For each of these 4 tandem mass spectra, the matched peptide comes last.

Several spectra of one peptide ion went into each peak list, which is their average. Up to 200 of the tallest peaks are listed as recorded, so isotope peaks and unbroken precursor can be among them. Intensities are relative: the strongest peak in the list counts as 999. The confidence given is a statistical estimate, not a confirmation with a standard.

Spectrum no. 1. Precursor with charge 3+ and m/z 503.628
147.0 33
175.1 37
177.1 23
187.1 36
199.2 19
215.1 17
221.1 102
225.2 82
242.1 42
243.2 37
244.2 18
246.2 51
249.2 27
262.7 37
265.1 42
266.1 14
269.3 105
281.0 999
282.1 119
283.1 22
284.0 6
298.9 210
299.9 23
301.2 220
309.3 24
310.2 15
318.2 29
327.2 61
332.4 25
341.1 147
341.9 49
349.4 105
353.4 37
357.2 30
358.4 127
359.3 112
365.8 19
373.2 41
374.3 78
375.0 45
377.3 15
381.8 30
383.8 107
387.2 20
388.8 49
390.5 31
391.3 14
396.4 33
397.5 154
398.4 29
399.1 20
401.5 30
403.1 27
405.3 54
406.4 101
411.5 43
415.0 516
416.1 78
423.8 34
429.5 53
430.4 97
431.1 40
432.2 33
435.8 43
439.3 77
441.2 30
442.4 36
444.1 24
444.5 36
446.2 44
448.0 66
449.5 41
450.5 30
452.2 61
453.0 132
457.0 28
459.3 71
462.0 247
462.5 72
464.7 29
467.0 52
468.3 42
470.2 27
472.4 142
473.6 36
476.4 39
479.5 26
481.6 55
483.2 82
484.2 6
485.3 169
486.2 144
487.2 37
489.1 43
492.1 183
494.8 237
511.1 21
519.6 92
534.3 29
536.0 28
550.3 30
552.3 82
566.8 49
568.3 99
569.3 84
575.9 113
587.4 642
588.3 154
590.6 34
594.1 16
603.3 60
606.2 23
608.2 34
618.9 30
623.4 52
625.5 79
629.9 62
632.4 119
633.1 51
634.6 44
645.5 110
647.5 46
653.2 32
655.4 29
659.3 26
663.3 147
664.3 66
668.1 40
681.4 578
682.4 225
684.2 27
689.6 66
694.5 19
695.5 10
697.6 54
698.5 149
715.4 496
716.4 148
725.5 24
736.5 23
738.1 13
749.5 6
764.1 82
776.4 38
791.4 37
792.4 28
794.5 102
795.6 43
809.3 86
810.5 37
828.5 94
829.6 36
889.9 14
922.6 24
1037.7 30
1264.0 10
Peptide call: ISHTLELQDILVK
Certainty: 99%
Alternatives: none
Modified residues: none
Assignments:
246.2	y2
341.1	b6(2+) or y3-18
349.4	y6-18(2+)
358.4	y6(2+)
415.0	y7(2+)
439.3	b4
453.0	b8-18(2+)
462.0	b8(2+)
472.4	y4
519.6	b9(2+)
552.3	b5
575.9	b10(2+)
587.4	y5
588.3	y5 M+1
632.4	b11(2+)
663.3	b6-18
664.3	b6-18 M+1
681.4	b6
682.4	b6 M+1
698.5	y12(2+)
715.4	y6
716.4	y6 M+1
794.5	b7
795.6	b7 M+1
828.5	y7
829.6	y7 M+1
922.6	b8
1037.7	b9

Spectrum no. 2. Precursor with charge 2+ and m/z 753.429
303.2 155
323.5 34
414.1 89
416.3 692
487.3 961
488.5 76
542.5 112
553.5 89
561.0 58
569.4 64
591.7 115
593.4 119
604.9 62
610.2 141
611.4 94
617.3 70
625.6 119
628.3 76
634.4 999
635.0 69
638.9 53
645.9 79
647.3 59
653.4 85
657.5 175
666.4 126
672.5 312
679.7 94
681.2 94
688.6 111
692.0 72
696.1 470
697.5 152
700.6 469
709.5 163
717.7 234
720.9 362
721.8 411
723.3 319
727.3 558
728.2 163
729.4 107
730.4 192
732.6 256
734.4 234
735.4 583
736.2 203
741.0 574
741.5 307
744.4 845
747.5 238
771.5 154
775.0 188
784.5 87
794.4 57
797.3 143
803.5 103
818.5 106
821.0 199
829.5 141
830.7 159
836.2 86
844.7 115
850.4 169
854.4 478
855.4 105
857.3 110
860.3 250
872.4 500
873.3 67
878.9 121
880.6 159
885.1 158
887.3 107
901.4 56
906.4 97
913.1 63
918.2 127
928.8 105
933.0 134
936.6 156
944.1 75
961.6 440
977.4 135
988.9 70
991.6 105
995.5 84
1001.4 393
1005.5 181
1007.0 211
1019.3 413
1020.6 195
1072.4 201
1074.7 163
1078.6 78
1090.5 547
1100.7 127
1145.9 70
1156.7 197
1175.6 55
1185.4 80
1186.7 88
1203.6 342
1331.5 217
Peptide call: SLC(cam)ALTLIFAIQR
Certainty: 99%
Alternatives: none
Modified residues: carbamidomethylation on C3
Assignments:
303.2	y2
414.1	b4-18
416.3	y3
487.3	y4
617.3	y5-17
628.3	b6-18
634.4	y5
653.4	y11(2+)
730.4	y6-17
744.4	parent-18(2+)
747.5	y6
854.4	b8-18
855.4	b8-18 M+1
860.3	y7
872.4	b8
873.3	b8 M+1
961.6	y8
1019.3	b9
1074.7	y9
1090.5	b10
1175.6	a11
1203.6	b11

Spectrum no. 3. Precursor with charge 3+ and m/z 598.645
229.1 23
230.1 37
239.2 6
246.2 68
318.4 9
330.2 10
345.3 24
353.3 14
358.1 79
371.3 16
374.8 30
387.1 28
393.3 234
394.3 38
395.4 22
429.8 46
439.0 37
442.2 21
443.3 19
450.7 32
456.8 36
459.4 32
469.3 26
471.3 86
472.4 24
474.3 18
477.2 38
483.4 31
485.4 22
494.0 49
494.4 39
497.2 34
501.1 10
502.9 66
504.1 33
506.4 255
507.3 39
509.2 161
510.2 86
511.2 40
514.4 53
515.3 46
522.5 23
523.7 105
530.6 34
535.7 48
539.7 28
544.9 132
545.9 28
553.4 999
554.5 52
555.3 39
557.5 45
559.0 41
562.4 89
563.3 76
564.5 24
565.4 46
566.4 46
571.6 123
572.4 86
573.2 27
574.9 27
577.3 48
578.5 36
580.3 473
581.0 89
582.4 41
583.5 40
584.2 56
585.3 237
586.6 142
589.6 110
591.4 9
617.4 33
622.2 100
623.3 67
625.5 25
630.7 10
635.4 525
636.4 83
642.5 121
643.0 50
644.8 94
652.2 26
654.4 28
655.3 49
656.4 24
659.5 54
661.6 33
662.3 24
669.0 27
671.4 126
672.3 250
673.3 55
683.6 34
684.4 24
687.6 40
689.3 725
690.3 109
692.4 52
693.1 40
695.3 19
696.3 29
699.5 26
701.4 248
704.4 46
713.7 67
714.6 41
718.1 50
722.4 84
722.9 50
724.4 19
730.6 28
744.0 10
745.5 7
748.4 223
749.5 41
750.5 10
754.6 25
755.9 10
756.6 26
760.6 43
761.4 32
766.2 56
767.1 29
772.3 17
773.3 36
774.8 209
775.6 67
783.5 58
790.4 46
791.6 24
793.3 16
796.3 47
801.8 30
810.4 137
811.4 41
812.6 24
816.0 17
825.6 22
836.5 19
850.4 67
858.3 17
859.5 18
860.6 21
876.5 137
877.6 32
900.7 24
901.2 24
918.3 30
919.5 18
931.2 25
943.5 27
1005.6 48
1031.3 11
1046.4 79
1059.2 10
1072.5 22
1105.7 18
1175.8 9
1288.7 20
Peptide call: NNTM(ox)LVTQQLELFAR
Certainty: 99%
Alternatives: none
Modified residues: oxidation on M4
Assignments:
246.2	y2
393.3	y3
394.3	y3 M+1
477.2	b4
506.4	y4
507.3	y4 M+1
523.7	b9(2+)
553.4	y9(2+)
571.6	b10-18(2+)
580.3	b10(2+)
635.4	y5
636.4	y5 M+1
644.8	b11(2+)
671.4	b6-18
672.3	b6-17
673.3	b6-17 M+1
689.3	b6
690.3	b6 M+1
701.4	b12(2+)
748.4	y6
749.5	y6 M+1
790.4	b7
791.6	b7 M+1
810.4	b14(2+)
876.5	y7
877.6	y7 M+1
1288.7	b11

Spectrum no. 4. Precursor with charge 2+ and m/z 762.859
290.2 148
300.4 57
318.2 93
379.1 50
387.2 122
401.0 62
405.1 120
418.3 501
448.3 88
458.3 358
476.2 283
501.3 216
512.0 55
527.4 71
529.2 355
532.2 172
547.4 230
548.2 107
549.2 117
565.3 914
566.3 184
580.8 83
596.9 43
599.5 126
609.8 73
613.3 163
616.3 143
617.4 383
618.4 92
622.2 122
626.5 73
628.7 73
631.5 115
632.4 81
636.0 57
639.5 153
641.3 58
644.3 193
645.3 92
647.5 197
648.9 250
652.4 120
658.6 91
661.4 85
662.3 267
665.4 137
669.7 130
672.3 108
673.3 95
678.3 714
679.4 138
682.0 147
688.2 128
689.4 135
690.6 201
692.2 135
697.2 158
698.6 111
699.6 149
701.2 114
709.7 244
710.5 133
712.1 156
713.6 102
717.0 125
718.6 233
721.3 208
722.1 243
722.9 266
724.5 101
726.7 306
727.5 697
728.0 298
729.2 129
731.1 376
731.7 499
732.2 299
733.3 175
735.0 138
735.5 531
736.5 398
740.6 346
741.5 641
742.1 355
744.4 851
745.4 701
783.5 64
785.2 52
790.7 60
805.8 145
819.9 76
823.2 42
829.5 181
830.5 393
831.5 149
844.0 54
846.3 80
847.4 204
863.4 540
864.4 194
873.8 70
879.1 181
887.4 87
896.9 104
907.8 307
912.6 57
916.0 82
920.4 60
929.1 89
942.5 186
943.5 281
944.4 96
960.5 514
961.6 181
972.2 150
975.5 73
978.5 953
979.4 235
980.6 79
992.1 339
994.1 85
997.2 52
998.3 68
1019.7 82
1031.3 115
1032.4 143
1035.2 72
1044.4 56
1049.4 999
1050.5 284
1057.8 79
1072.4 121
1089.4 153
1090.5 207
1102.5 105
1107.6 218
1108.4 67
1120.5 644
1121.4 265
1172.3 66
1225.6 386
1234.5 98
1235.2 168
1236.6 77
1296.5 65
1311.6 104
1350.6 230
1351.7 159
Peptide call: SGFLAADNALM(ox)QDR
Certainty: 99%
Alternatives: none
Modified residues: oxidation on M11
Assignments:
290.2	y2
387.2	b4-18
405.1	b4
418.3	y3
448.3	a5
458.3	b5-18
476.2	b5
529.2	b6-18
547.4	b6
565.3	y4
566.3	y4 M+1
617.4	y11(2+)
644.3	b7-18
645.3	b7-18 M+1
662.3	b7
678.3	y5
679.4	y5 M+1
847.4	b9
863.4	y7
864.4	y7 M+1
942.5	b10-18
943.5	b10-17
944.4	b10-17 M+1
960.5	b10
961.6	b10 M+1
978.5	y8
979.4	y8 M+1
1032.4	y9-17
1049.4	y9
1050.5	y9 M+1
1090.5	b11-17
1102.5	y10-18
1107.6	b11
1108.4	b11 M+1
1120.5	y10
1121.4	y10 M+1
1350.6	b13
1351.7	b13 M+1

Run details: The material is from Schizosaccharomyces pombe. Ions fragmented via CID. Expect fragment mass errors of up to 0.5 m/z.